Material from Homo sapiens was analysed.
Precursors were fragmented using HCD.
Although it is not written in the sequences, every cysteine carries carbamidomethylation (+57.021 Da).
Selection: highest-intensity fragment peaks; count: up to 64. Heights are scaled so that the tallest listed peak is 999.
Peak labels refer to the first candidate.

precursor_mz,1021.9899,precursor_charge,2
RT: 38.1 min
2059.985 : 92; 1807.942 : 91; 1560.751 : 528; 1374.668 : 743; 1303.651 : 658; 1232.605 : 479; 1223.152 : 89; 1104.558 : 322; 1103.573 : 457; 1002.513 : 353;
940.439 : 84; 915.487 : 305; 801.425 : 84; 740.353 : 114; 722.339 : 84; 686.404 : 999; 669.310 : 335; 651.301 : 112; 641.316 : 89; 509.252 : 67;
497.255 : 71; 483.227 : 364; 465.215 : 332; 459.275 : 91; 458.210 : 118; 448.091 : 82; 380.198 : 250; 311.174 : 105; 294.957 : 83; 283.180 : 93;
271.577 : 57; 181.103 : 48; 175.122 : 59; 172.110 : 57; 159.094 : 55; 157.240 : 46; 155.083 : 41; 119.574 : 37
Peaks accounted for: {"155.08": "int(GP)", "159.09": "imm W", "175.12": "y1", "311.17": "int(GPGV)", "458.21": "int(WAAE)", "459.28": "y5", "465.22": "b6-H2O", "483.23": "b6", "641.32": "a7", "651.30": "b7-H2O", "669.31": "b7", "686.40": "y8", "722.34": "b8-H2O", "740.35": "b8", "801.43": "y9", "915.49": "y11", "940.44": "b10", "1002.51": "y12", "1103.57": "y13", "1232.61": "y14", "1303.65": "y15", "1374.67": "y16", "1560.75": "y17"}
Rank 1: GDGPGVWAAETSGGN(deam)GLGAAAAR
Assignment confidence: 90%
Also possible: none
Modifications: deamidation on N15
Precursor mass error: +9.7 ppm
Backbone bonds with an ion: 11 of 22
Protein's organism: Homo sapiens
Observed mass: 2041.965 Da